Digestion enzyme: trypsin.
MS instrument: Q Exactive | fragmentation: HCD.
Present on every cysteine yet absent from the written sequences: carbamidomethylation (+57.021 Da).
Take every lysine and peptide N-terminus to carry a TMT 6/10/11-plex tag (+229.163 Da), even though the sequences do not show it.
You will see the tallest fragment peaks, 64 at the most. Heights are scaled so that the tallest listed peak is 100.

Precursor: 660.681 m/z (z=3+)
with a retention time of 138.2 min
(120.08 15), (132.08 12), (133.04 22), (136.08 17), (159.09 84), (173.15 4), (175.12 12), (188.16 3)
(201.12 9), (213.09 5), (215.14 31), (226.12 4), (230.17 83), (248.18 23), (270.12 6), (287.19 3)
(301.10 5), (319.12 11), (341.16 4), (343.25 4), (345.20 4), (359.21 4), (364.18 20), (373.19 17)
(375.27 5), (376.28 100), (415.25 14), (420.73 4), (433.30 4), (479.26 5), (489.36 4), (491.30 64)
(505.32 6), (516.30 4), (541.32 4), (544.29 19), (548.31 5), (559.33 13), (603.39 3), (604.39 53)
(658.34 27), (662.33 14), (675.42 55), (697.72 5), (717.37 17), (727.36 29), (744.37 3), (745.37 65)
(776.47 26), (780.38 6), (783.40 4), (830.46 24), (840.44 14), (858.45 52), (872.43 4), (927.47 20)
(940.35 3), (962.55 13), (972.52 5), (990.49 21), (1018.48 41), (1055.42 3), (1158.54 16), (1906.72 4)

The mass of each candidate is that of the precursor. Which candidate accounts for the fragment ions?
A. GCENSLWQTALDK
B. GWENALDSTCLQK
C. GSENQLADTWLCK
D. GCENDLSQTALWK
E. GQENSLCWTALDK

It is E, GQENSLCWTALDK. The matched b and y ions number 6 for A, 2 for B, 4 for C, 2 for D and 14 for E.

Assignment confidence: 0.99
Interpreted peaks: imm. C(cam) = 133.04, imm. W = 159.09, int SL = 201.12, whole tag = 230.17, b1 = 287.19, y1 = 376.28, b2 = 415.25, y2 = 491.30, a3 = 516.30, b3 = 544.29, y3 = 604.39, b4 = 658.34, y4 = 675.42, a5 = 717.37, b5-H2O = 727.36, b5 = 745.37, y5 = 776.47, y11²⁺ = 783.40, a6 = 830.46, b6-H2O = 840.44, b6 = 858.45, y6 = 962.55, a7 = 990.49, b7 = 1018.48